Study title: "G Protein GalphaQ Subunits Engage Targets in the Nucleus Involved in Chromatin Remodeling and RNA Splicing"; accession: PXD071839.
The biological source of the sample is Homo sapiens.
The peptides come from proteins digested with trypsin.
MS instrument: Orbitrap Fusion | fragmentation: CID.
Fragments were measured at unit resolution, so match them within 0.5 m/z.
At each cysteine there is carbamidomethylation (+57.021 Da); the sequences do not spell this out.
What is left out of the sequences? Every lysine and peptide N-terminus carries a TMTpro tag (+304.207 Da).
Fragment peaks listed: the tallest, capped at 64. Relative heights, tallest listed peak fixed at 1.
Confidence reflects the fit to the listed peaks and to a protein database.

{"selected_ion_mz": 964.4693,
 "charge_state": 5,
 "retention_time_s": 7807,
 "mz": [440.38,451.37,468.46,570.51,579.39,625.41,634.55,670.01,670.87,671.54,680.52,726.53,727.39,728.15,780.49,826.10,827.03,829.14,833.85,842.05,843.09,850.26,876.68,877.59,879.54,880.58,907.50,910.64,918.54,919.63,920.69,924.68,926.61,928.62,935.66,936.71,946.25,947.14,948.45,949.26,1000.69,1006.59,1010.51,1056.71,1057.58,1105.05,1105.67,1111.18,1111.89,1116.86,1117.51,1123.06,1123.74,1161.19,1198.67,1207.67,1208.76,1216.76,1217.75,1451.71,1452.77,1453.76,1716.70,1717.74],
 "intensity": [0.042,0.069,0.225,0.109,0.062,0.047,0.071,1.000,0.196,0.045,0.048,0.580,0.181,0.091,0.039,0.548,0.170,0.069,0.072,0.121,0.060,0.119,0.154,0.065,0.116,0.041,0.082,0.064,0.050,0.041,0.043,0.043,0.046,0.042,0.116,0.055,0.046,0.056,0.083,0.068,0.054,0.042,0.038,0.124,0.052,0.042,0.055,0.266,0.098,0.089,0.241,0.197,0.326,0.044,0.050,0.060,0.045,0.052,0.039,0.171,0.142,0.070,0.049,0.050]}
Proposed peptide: SQEMVMEQAIPPDSVETPTDSETDGSTPVADFDAPGTTQK as its M+1 isotope
Confidence: high
Theoretical neutral mass: 4816.2716 Da; Species: Homo sapiens; Neutral mass: 4817.310 Da (M+1 peak)
Ions assigned: y1 at 451.37, y2 at 579.39, y3 at 680.52, y6 at 935.66, y6^2 at 468.46, y7 at 1006.59, y13^2 at 826.10, y14^2 at 876.68, y16^2 at 948.45, y18^2 at 1056.71, b4 at 780.49, b5 at 879.54, b6 at 1010.51, b7^2 at 570.51, b9^2 at 670.01, b10 at 1451.71, b10^2 at 726.53, y6-17 at 918.54, b5 iso1 at 880.58, y6 iso1 at 936.71, b10 iso1 at 1452.77